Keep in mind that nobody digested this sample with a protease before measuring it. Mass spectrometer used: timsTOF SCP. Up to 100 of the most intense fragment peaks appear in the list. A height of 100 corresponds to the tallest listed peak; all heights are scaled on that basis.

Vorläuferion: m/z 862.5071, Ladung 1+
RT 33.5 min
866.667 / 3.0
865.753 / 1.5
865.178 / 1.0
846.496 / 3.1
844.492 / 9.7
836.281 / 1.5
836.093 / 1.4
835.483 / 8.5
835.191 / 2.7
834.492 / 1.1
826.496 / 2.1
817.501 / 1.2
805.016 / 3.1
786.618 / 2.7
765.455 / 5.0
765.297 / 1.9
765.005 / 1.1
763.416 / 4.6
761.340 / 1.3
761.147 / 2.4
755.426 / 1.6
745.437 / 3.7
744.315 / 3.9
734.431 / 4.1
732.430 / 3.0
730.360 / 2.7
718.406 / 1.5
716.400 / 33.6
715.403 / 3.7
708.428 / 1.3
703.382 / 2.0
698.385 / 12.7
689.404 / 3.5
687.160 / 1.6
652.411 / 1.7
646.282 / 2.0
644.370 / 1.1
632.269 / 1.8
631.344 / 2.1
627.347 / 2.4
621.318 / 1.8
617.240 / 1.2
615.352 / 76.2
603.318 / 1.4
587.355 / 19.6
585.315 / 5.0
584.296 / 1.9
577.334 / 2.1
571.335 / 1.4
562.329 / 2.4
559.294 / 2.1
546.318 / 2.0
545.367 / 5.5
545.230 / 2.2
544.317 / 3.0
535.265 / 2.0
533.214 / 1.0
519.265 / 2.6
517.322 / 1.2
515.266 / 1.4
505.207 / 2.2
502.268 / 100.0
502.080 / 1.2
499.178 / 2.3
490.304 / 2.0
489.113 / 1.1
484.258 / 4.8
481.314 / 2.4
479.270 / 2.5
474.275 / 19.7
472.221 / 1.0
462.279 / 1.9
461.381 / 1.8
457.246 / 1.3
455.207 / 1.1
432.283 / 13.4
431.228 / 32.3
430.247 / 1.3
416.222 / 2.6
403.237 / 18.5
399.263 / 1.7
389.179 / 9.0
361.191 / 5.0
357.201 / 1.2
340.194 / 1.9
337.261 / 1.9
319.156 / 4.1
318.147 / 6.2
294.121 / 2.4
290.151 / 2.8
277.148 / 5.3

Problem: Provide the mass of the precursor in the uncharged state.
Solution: First m/z − 1.00728, then × 1: 861.500 Da.

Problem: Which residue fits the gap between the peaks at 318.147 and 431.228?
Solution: Observed 113.081, residue mass 113.084, matched to leucine or isoleucine (L/I).

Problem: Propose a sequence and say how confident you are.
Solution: PGYLAITK
Assignment confidence: 99%

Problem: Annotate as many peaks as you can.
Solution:
- 290.151: a3
- 318.147: b3
- 399.263: internal LAIT
- 403.237: a4
- 431.228: b4
- 432.283: y4
- 474.275: a5
- 484.258: b5-H2O
- 502.268: b5
- 545.367: y5
- 587.355: a6
- 615.352: b6
- 698.385: b7-H2O
- 708.428: y6
- 716.400: b7
- 765.455: y7
- 844.492: prec-H2O

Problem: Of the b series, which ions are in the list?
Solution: b3, b4, b5, b6 and b7.